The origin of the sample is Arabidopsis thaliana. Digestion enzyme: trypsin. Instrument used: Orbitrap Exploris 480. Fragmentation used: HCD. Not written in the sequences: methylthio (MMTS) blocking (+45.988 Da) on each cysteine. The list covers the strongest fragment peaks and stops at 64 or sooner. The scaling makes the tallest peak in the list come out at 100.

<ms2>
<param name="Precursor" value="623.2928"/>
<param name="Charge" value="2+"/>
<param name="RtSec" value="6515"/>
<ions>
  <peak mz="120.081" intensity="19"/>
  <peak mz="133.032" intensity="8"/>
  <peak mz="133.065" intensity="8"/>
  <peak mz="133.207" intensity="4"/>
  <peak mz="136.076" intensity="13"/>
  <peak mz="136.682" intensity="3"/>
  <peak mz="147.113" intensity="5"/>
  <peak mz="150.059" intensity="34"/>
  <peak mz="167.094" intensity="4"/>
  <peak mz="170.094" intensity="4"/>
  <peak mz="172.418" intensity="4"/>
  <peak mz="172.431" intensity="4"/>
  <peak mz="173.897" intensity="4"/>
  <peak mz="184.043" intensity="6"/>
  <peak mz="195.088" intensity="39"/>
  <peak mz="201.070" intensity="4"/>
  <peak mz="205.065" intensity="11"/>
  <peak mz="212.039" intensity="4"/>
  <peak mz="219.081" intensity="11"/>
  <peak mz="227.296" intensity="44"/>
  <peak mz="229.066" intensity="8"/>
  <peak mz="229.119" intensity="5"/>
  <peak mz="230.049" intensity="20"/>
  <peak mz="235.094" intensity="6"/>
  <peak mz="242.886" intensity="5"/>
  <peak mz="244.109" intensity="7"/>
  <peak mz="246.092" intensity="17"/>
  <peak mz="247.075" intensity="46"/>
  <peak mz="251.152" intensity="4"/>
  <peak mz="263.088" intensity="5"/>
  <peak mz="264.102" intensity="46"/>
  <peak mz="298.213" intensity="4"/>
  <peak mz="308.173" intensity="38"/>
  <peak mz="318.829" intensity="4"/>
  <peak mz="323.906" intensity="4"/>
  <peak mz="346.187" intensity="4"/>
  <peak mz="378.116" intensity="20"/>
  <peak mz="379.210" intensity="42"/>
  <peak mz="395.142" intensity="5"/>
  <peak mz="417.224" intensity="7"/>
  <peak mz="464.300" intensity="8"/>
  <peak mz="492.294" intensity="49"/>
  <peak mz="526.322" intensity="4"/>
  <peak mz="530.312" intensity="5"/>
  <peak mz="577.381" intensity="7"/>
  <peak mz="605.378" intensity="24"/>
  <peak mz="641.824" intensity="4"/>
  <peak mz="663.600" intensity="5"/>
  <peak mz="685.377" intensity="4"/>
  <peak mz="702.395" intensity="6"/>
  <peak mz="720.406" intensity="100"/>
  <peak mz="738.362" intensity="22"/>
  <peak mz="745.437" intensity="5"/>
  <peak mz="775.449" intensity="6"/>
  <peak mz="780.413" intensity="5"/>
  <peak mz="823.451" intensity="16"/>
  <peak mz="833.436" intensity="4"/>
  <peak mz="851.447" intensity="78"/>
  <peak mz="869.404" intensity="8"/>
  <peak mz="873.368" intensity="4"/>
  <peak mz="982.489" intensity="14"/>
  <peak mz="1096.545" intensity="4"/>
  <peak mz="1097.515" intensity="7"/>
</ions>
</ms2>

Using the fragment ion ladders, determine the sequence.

At charge 2+, a precursor m/z of 623.2928 gives a neutral mass of 1244.571 Da.

Stepping through the y ions from the C-terminus, beginning from water plus a proton (19.018):
y1 150.059: +131.041 = M
y2 264.102: +114.043 = N
y3 395.142: +131.040 = M
From the final y ion to the full peptide (MH+): 850.44 = unidentified residues

Reading from the N-terminal end, the b series starts at a proton (1.007):
b2 195.088: +194.081 = a gap that could be G + H
b3 308.173: +113.085 = L/I
b4 379.210: +71.037 = A
b5 492.294: +113.084 = L/I
b6 605.378: +113.084 = L/I
b7 720.406: +115.028 = D
b8 851.447: +131.041 = M
b9 982.489: +131.042 = M
From the last b ion up to MH+ less water: 245.08 = a gap that could be M + N

Result: <194.081>LALLDMMNM, incomplete where a mass is shown. Each L may be isoleucine.

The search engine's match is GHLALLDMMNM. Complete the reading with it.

194.081: GH, 194.080 by calculation
Calculated mass 1244.572 Da; observed 1244.571 Da.

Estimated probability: 99%
Explained peaks:
720.406 b7+
851.447 b8+
492.294 b5+
264.102 y2+
247.075 y2-NH3+
379.210 b4+
195.088 b2+
308.173 b3+
150.059 y1+
605.378 b6+
378.116 y3-NH3+
246.092 y2-H2O+
823.451 a8+
982.489 b9+
464.300 a5+
417.224 b8-H2O++
577.381 a6+
702.395 b7-H2O+
235.094 internal-MM-CO
229.119 internal-LD
395.142 y3+
263.088 internal-MM
167.094 a2+
298.213 internal-LAL
833.436 b8-H2O+
251.152 internal-HL